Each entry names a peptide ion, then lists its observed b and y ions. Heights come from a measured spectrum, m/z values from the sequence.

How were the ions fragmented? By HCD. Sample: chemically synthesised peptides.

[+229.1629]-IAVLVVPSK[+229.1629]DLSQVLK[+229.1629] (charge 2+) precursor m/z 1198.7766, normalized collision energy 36
343.254 = 28 [b1];
376.276 = 41 [y1];
414.291 = 44 [b2];
489.360 = 17 [y2];
513.360 = 67 [b3];
588.428 = 10 [y3];
626.444 = 83 [b4];
716.487 = 6 [y4];
725.512 = 100 [b5];
740.979 = 4 [b10++];
786.990 = 32 [y10++];
803.519 = 9 [y5];
824.581 = 74 [b6];
836.524 = 13 [y11++];
905.066 = 7 [b13++];
916.603 = 19 [y6];
942.600 = 5 [y13++];
954.600 = 9 [b14++];
992.135 = 4 [y14++];
1011.142 = 5 [b15++];
1027.653 = 8 [y15++];
1031.630 = 7 [y7];
1388.888 = 4 [y8];
1475.920 = 5 [y9];
1480.950 = 6 [b10];
1572.973 = 77 [y10];
1672.041 = 21 [y11];
1771.109 = 8 [y12];
1884.193 = 5 [y13]

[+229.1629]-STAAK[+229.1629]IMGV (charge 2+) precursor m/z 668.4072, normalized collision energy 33
118.086 = 2 [y1];
175.108 = 1 [y2];
317.202 = 16 [b1];
418.250 = 10 [b2];
459.295 = 53 [b5++];
489.287 = 11 [b3];
515.837 = 100 [b6++];
560.324 = 9 [b4];
581.357 = 100 [b7++];
609.868 = 65 [b8++];
776.490 = 6 [y5];
847.527 = 8 [y6];
917.582 = 3 [b5];
918.564 = 7 [y7];
1019.612 = 10 [y8];
1030.666 = 3 [b6]

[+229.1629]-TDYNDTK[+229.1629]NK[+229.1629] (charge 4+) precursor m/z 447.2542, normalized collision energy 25
245.663 = 1 [y2++];
316.880 = 1 [y4+++];
376.276 = 20 [y1];
393.236 = 3 [y6+++];
424.292 = 62 [y3++];
474.816 = 100 [y4++];
490.319 = 31 [y2];
532.329 = 70 [y5++];
589.351 = 53 [y6++];
609.308 = 13 [b3];
723.351 = 2 [b4];
838.378 = 1 [b5]

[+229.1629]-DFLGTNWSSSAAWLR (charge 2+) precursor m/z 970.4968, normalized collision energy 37
175.119 = 54 [y1];
288.203 = 8 [y2];
345.197 = 100 [b1];
474.282 = 9 [y3];
492.266 = 70 [b2];
532.270 = 11 [y9++];
545.319 = 8 [y4];
605.350 = 43 [b3];
616.357 = 8 [y5];
662.371 = 24 [b4];
703.389 = 8 [y6];
763.419 = 16 [b5];
790.421 = 10 [y7];
877.462 = 59 [b6];
1063.541 = 27 [b7];
1150.573 = 7 [b8];
1177.575 = 16 [y10];
1237.605 = 4 [b9];
1278.623 = 12 [y11];
1324.637 = 4 [b10];
1335.644 = 42 [y12];
1395.674 = 7 [b11];
1448.728 = 19 [y13];
1466.711 = 12 [b12];
1595.797 = 26 [y14];
1652.791 = 1 [b13];
1765.875 = 5 [b14]

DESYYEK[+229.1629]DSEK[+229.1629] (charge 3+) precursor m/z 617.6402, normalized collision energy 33
245.077 = 35 [b2];
332.109 = 16 [b3];
376.276 = 26 [y1];
505.318 = 17 [y2];
532.821 = 40 [y5++];
592.350 = 23 [y3];
597.343 = 67 [y6++];
678.874 = 100 [y7++];
707.377 = 28 [y4];
760.406 = 35 [y8++];
803.922 = 51 [y9++]

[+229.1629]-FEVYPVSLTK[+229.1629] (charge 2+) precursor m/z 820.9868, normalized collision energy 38
376.276 = 34 [y1];
377.239 = 28 [b1];
437.284 = 1 [y6++];
477.323 = 30 [y2];
506.281 = 100 [b2];
518.816 = 1 [y7++];
590.407 = 12 [y3];
605.350 = 65 [b3];
677.440 = 22 [y4];
768.413 = 41 [b4];
776.508 = 6 [y5];
865.466 = 3 [b5];
873.561 = 55 [y6];
964.534 = 4 [b6];
1036.624 = 15 [y7];
1051.566 = 4 [b7];
1135.692 = 4 [y8];
1164.650 = 2 [b8];
1264.735 = 3 [y9];
1265.698 = 2 [b9]